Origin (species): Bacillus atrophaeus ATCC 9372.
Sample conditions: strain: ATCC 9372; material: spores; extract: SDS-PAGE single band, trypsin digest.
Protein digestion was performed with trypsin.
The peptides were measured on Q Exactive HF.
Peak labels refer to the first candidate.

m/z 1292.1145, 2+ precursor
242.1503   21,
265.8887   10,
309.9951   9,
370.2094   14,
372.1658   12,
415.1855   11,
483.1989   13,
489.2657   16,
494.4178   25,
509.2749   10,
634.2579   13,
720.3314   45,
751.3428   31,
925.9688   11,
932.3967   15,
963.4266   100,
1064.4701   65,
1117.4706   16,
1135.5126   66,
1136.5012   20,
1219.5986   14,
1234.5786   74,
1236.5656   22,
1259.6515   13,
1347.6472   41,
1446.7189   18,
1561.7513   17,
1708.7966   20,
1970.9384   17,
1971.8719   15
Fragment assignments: 489.2657 y5 | 751.3428 y7 +MM | 963.4266 y9 +PD | 1064.4701 y10 +T | 1135.5126 y11 +A | 1234.5786 y12 +V | 1347.6472 y13 +I | 1446.7189 y14 +V | 1561.7513 y15 +D | 1708.7966 y16 +F | 1970.9384 y18 +FD | 242.1503 b2 +IQ | 370.2094 b3 +Q | 1236.5656 b10 | 372.1658 internal QGW
Candidate: IQQGWFDFDVIVATPDMMGEVGK [99%]
Chemical formula: C117H175N27O35S2
Monoisotopic mass: 2582.2185 Da
Intensity explained: 69%
Backbone bonds with an ion: 13 of 22
Species: Bacillus atrophaeus
Precursor neutral mass: 2582.214 Da
Order taken from the database: I1-Q2, G4-W5, F6-D7, P15-D16, G19-K23